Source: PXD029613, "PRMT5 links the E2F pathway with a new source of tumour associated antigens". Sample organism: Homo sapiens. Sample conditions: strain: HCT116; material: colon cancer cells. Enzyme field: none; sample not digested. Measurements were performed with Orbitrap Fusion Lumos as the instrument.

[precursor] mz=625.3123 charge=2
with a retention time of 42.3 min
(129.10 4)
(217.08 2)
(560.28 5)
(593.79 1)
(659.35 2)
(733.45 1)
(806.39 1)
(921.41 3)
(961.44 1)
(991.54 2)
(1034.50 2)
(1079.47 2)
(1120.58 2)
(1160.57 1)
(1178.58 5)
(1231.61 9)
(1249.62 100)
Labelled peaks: y6 733.45, y8 +EE 991.54, y9 +E 1120.58, b9 1160.57, prec 1249.62
Match: EEEEFRRLAA, high, 90%
Formula: C53H84N16O19
Monoisotopic mass: 1248.6099 Da
Mass error: +0.1 ppm
Cleavages seen: 4 of 9
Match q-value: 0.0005
Protein match: DNA replication licensing factor MCM5 (MCM5, P33992)
Residues: 318-327
Protein's organism: Homo sapiens
Likely interfering peptide: SELDM(+15.99)VGAGREA (2+), giving b2 217.08, y6 560.28, y7 659.35, y8 806.39, y9 921.41, y10 1034.50